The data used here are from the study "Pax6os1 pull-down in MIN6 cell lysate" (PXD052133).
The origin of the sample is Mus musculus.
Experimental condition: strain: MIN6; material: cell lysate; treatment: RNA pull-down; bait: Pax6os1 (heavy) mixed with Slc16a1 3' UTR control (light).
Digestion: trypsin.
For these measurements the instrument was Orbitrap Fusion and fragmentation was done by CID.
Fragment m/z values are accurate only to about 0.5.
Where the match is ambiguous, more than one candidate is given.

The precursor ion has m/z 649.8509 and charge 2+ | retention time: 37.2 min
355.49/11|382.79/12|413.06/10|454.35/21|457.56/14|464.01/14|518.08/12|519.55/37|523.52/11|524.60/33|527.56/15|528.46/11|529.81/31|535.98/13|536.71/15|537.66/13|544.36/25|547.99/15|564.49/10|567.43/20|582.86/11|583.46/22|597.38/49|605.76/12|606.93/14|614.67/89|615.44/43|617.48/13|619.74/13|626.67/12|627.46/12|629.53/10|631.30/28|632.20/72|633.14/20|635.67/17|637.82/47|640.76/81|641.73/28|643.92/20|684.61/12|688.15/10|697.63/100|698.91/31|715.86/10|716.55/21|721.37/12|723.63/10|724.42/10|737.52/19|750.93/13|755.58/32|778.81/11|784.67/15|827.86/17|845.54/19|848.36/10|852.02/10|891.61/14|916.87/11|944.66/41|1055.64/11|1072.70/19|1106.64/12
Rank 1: LLQVETASNSAR(+10)
Probability correct: 99%
PTMs: a heavy SILAC label on R12; Elemental formula: C47[13C]6H93N13[15N]4O20; Error: +0.5 ppm; Explained intensity: 26%; Bonds covered: 6 of 11; Protein: Nuclear mitotic apparatus protein 1 (Numa1, E9Q7G0); Species: Mus musculus; Precursor neutral mass: 1297.687 Da
Fragment matches: 355.49 (b3); 454.35 (b4); 544.36 (y5); 583.46 (b5); 615.44 (y6); 640.76 (precursor-H2O 2+); 684.61 (b6); 716.55 (y7); 737.52 (b7-H2O); 755.58 (b7); 845.54 (y8); 944.66 (y9); 1055.64 (y10-NH3); 1072.70 (y10)